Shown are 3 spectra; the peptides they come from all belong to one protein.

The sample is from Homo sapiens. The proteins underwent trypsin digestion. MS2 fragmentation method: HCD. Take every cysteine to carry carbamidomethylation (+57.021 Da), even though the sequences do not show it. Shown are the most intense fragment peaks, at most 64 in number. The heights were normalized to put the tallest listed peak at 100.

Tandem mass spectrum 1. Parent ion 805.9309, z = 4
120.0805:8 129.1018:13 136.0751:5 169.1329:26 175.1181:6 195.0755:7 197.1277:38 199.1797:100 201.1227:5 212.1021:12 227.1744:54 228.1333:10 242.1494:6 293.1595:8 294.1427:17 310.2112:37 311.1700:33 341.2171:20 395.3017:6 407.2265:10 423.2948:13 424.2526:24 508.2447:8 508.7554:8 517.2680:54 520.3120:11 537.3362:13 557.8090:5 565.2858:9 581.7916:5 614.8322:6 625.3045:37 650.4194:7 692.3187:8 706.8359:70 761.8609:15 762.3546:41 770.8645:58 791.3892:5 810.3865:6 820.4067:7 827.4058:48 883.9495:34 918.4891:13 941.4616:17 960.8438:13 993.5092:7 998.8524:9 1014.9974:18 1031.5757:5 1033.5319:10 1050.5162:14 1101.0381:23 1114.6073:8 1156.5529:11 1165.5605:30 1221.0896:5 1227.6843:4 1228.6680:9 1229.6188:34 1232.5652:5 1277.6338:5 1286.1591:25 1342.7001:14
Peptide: ILNPVIIKETAFDILQYSEPQSRFWGR
Certainty: near certain
Marked peaks:
immonium F	120.08
immonium Y	136.08
internal PV-CO	169.13
y1	175.12
internal PV	197.13
a2	199.18
internal NP	212.10
b2	227.17
internal LN	228.13
internal LQ	242.15
internal PVI	310.21
internal NPV	311.17
b3	341.22
internal PVII	423.29
internal LNPV	424.25
y8-NH3++	508.76
y8++	517.27
b5-NH3	520.31
b5	537.34
y4	565.29
y9++	581.79
y10++	625.30
b6	650.42
y11++	706.84
y12-H2O++	761.86
y12-NH3++	762.35
y12++	770.86
y6-NH3	791.39
y13++	827.41
y14++	883.95
y15++	941.46
y24+++	960.84
y25+++	998.85
y16++	1015.00
y8	1033.53
y17++	1050.52
y18++	1101.04
y19-H2O++	1156.55
y19++	1165.56
y20-NH3++	1221.09
y10-NH3	1232.57
y21-NH3++	1277.63
y21++	1286.16
y22++	1342.70

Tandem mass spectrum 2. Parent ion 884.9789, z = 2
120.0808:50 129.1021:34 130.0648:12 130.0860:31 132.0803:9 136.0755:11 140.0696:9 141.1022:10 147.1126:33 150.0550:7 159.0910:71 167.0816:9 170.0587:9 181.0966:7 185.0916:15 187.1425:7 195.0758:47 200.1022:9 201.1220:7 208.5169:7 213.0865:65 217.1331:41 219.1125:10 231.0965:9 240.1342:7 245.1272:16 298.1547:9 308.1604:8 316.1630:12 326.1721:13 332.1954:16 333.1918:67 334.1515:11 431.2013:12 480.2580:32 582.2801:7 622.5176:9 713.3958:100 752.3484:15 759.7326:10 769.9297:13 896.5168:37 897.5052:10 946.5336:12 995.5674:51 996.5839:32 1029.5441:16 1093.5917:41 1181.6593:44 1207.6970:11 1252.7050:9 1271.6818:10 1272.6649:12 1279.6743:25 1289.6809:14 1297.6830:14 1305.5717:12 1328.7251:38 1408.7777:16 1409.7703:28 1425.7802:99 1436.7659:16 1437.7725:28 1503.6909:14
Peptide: ETLPFWVRLFFWK
Certainty: near certain
Marked peaks:
immonium F	120.08
y1-H2O	129.10
y1-NH3	130.09
y1	147.11
immonium W	159.09
b2-H2O	213.09
internal PF-CO	217.13
b2	231.10
internal PF	245.13
y2-NH3	316.16
b3-H2O	326.17
y2	333.19
internal FW	334.15
y3	480.26
y10++	713.40
y11++	769.93
y6	896.52
y7	995.57
b8	1029.54
y8	1181.66
b10-H2O	1271.68
b10-NH3	1272.66
b10	1289.68
y9	1328.73
a11	1408.78
y10	1425.78
b11	1436.77
b11 isotope	1437.77

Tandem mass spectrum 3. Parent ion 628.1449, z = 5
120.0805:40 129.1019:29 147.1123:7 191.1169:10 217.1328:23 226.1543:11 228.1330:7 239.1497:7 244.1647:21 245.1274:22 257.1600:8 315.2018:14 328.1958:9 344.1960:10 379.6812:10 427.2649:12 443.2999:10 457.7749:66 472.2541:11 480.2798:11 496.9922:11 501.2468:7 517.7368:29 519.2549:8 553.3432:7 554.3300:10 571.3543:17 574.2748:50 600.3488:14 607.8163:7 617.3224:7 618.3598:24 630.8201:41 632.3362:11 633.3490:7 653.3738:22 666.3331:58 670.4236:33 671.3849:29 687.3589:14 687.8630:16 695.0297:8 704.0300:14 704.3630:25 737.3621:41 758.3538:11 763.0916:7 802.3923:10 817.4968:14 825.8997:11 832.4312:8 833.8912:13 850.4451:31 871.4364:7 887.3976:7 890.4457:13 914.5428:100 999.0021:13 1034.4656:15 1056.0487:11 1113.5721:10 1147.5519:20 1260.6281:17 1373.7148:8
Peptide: FAKTSMALLFEHRYSVDLLPFVQKAPK
Certainty: near certain
Marked peaks:
immonium F	120.08
y1-H2O	129.10
y1	147.11
a2	191.12
internal PF-CO	217.13
y2-H2O	226.15
internal VQ	228.13
y2	244.16
internal PF	245.13
internal QK	257.16
y3	315.20
internal QKA	328.20
internal PFV	344.20
internal VQKA	427.26
y4	443.30
y8++	457.77
internal PFVQ	472.25
y5-NH3	554.33
y5	571.35
internal PFVQK	600.35
b6	666.33
y6	670.42
internal PFVQKA	671.38
b18+++	704.03
b18+++ isotope	704.36
b7	737.36
y19+++	763.09
y7	817.50
b8-H2O	832.43
b8	850.45
y8	914.54
b17++	999.00

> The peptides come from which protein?
Lactosylceramide alpha-2,3-sialyltransferase (ST3GAL5, Q9UNP4).

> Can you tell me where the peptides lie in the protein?
FAKTSMALLFEHRYSVDLLPFVQKAPK (124-150), ETLPFWVRLFFWK (281-293), ILNPVIIKETAFDILQYSEPQSRFWGR (308-334).

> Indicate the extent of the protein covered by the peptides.
covered=67; length=418 residues; coverage=16%